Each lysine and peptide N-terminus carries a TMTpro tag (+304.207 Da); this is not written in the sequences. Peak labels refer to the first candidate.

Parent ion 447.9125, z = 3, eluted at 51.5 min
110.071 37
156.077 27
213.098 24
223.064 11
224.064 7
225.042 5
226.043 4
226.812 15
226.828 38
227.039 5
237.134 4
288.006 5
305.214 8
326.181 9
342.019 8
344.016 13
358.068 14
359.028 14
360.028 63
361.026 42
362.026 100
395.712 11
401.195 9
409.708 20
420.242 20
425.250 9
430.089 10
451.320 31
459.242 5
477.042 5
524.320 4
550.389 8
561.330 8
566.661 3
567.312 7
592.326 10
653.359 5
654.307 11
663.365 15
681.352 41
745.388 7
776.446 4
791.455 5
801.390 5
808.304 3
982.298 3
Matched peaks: y1 +H = 156.08, y2 +G = 213.10, y3 +I = 326.18, y4 +V = 425.25, y5 +V = 524.32, b1 +D = 420.24, b2 +F = 567.31, b3 +N = 681.35, b4++ +H = 409.71, b5++ +V = 459.24, b4-NH3 = 801.39, b4-NH3++ = 401.20, a3 = 653.36, imm(H) = 110.07, cleaved tag = 305.21
Top hit: DFNHVVIGH
Estimated confidence: 0.99
PTMs: only the fixed ones; Chemical formula: C55[13C]7H93N15[15N]2O16; Matched intensity: 32%; Cleavages seen: 8 of 8; From protein: Phenylalanine--tRNA ligase beta subunit (pheT, Q6MMJ1); Residues: 44-52; Termini: one end was not made by the enzyme; Order not shown by the fragments: none

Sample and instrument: Proteins were subjected to digestion with trypsin. These spectra were measured on Orbitrap Fusion Lumos.